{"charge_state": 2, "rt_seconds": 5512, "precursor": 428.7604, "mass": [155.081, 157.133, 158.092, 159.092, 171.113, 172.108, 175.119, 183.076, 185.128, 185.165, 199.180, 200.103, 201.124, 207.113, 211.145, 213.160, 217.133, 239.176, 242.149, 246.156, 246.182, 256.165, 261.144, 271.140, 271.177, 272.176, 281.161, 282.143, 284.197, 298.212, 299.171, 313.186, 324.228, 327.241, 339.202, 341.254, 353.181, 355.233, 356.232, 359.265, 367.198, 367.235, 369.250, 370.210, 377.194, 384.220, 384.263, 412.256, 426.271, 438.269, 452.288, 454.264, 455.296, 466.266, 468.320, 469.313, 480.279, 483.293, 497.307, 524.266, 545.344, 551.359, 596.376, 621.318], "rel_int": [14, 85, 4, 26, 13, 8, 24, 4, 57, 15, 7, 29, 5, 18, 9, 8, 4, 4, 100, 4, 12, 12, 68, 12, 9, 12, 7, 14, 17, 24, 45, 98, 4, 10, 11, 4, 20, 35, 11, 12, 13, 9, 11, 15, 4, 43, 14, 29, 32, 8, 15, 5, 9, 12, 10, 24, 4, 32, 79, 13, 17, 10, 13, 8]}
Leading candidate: AIIQAVIE
ID confidence: 95%
Calculated monoisotopic mass: 855.5066 Da | Precursor error: -0.4 ppm | Share of listed intensity explained: 47% | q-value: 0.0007 | Source protein: Thiol:disulfide interchange protein, putative (SPO0331, Q5LXC1) | Taxon: Ruegeria pomeroyi | Order taken from the database: A1-I2, I7-E8
Fragment annotation:
157.133 → a2
185.128 → b2
261.144 → y2
284.197 → int AVI
298.212 → b3
299.171 → int QAV
313.186 → int IQA
355.233 → int IIQ
412.256 → int IQAV
426.271 → b4
469.313 → a5
480.279 → b5-NH3
497.307 → b5
596.376 → b6

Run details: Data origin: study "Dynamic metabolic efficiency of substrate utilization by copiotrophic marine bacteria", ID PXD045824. Organisms in this study: Alteromonas macleodii and Ruegeria pomeroyi DSS-3. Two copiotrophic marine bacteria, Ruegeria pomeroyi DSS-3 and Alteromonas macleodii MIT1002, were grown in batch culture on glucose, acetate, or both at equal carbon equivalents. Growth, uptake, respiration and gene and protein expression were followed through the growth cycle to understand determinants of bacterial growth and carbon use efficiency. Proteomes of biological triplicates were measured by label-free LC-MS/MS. Recorded for this sample: strain: DSS-3; material: cells; medium: acetate. Protease: trypsin. Mass spectrometer: Orbitrap Fusion.